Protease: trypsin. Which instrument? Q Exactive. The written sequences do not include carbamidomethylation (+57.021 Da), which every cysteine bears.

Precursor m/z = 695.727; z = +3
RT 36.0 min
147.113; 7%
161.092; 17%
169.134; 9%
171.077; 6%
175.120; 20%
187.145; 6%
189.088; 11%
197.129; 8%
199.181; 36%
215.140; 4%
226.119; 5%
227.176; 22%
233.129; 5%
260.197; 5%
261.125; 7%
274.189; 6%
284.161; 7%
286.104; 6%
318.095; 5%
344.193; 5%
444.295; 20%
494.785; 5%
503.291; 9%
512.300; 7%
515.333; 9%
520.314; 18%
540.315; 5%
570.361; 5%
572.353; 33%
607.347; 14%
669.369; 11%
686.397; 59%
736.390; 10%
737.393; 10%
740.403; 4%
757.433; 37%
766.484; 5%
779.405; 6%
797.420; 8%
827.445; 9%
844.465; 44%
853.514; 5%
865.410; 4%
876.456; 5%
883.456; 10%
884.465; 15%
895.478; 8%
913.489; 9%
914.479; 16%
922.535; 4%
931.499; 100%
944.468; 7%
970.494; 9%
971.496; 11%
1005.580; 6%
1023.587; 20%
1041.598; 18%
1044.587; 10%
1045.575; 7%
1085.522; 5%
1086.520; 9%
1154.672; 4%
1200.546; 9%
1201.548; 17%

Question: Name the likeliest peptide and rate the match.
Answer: LLTNKPVSSTISSANGAGIVR (0.99)

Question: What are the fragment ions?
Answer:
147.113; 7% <?>
161.092; 17% <?>
169.134; 9% <int PV-28>
171.077; 6% <?>
175.120; 20% <y1>
187.145; 6% <int LT-28>
189.088; 11% <?>
197.129; 8% <int PV>
199.181; 36% <a2>
215.140; 4% <int LT>
226.119; 5% <?>
227.176; 22% <b2>
233.129; 5% <?>
260.197; 5% <?>
261.125; 7% <?>
274.189; 6% <y2>
284.161; 7% <int PVS>
286.104; 6% <?>
318.095; 5% <?>
344.193; 5% <int TNK>
444.295; 20% <y4>
494.785; 5% <?>
503.291; 9% <?>
512.300; 7% <b10-18^2>
515.333; 9% <y5>
520.314; 18% <?>
540.315; 5% <?>
570.361; 5% <b5>
572.353; 33% <y6>
607.347; 14% <?>
669.369; 11% <y7-17>
686.397; 59% <y7>
736.390; 10% <?>
737.393; 10% <?>
740.403; 4% <y8-17>
757.433; 37% <y8>
766.484; 5% <b7>
779.405; 6% <?>
797.420; 8% <?>
827.445; 9% <y9-17>
844.465; 44% <y9>
853.514; 5% <b8>
865.410; 4% <?>
876.456; 5% <?>
883.456; 10% <?>
884.465; 15% <?>
895.478; 8% <?>
913.489; 9% <y10-18>
914.479; 16% <y10-17>
922.535; 4% <b9-18>
931.499; 100% <y10>
944.468; 7% <?>
970.494; 9% <?>
971.496; 11% <?>
1005.580; 6% <?>
1023.587; 20% <b10-18>
1041.598; 18% <b10>
1044.587; 10% <y11>
1045.575; 7% <?>
1085.522; 5% <?>
1086.520; 9% <?>
1154.672; 4% <b11>
1200.546; 9% <?>
1201.548; 17% <?>
Looks chimeric with: TSDDSFESPYIK/2 at m/z 694.81, with y1 147.113, b2 189.088, y2 260.197, y4 520.314, y5 607.347, y6 736.390, y7 883.456, y8 970.494, y9 1085.522, y10 1200.546